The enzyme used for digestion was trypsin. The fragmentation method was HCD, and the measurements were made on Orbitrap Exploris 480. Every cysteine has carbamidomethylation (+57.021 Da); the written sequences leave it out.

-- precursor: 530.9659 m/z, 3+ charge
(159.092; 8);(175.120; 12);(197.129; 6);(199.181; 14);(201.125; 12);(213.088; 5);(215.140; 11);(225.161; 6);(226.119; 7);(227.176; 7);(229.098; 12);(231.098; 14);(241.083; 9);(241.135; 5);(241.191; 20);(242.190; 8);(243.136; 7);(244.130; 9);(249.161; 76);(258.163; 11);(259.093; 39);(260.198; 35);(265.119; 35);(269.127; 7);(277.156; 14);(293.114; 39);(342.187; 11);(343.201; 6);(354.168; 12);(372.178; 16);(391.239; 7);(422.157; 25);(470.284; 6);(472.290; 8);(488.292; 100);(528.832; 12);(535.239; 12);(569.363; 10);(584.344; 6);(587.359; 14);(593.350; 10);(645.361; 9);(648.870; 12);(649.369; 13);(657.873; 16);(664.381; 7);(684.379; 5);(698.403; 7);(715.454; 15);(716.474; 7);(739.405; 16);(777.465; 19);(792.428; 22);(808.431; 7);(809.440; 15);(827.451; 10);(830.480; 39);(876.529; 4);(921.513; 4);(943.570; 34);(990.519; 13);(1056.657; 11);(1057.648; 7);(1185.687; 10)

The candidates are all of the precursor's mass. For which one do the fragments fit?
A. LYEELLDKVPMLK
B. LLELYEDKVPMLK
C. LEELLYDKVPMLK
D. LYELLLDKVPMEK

A.

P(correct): 0.99
Assigned peaks:
488.292	y4+
249.161	a2+
259.093	int(EE)
293.114	int(YE)
830.480	y7+
265.119	int(YE-CO)
260.198	y2+
943.570	y8+
422.157	int(YEE)
372.178	int(EEL)
739.405	y12++
657.873	y11++
715.454	y6+
277.156	b2+
199.181	int(LL-CO)
231.098	int(EE-CO)
587.359	y5+
649.369	y11-NH3++
354.168	int(EEL-H2O)
528.832	y9++
535.239	b4+
648.870	y11-H2O++
342.187	int(PML)
1056.657	y9+
215.140	int(EL-CO)
593.350	y10++
1185.687	y10+
241.083	int(EE-H2O)
244.130	int(DK)
472.290	y8++
243.136	int(EL)
227.176	int(LL)
391.239	y3+
343.201	int(DKV)
584.344	y10-H2O++
197.129	int(VP)
470.284	y4-H2O+